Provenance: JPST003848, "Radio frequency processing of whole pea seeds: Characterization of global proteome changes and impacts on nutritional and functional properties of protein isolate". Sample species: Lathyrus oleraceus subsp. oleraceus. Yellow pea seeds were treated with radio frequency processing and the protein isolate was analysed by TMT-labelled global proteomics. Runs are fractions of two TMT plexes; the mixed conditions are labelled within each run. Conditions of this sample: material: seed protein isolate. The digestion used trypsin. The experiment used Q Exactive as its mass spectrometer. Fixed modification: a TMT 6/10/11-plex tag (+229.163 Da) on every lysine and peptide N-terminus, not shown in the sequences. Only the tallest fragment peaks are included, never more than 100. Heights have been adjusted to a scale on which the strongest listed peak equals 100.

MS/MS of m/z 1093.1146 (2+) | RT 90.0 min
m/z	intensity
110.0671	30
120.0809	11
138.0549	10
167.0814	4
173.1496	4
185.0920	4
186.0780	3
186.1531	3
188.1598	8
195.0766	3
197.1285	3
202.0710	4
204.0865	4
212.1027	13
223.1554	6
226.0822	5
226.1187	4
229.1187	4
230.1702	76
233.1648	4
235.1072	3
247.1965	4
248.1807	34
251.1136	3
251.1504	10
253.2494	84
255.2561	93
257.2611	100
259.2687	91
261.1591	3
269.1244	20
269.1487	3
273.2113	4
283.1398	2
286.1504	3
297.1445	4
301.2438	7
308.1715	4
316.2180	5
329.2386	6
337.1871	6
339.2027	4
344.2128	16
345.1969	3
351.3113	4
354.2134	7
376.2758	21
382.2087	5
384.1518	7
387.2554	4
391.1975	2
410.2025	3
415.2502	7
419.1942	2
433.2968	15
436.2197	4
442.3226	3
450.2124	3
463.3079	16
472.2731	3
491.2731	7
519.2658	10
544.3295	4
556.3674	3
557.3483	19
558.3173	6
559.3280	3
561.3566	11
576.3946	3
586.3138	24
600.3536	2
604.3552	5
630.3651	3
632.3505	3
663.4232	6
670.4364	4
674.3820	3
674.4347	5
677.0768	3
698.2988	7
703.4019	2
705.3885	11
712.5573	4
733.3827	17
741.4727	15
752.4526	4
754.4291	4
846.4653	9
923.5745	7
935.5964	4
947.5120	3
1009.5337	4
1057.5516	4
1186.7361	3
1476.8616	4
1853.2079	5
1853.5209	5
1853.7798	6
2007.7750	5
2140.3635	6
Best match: NAGNFLTLSDFLSLSK
Est. probability: 0.90
Runners-up: nothing close
Precursor mass error: -2.3 ppm; Share of listed intensity explained: 23%; Bond coverage: 12 of 15; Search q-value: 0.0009; Protein's organism: Pisum sativum; Precursor neutral mass: 2184.215 Da
Fragment ions: 120.0809 = imm F, 230.1702 = tag ion, 316.2180 = a_1, 344.2128 = b_1, 376.2758 = y_1, 387.2554 = a_2, 415.2502 = b_2, 463.3079 = y_2, 472.2731 = b_3, 558.3173 = a_4, 576.3946 = y_3, 586.3138 = b_4, 663.4232 = y_4, 705.3885 = a_5, 733.3827 = b_5, 846.4653 = b_6, 923.5745 = y_6, 947.5120 = b_7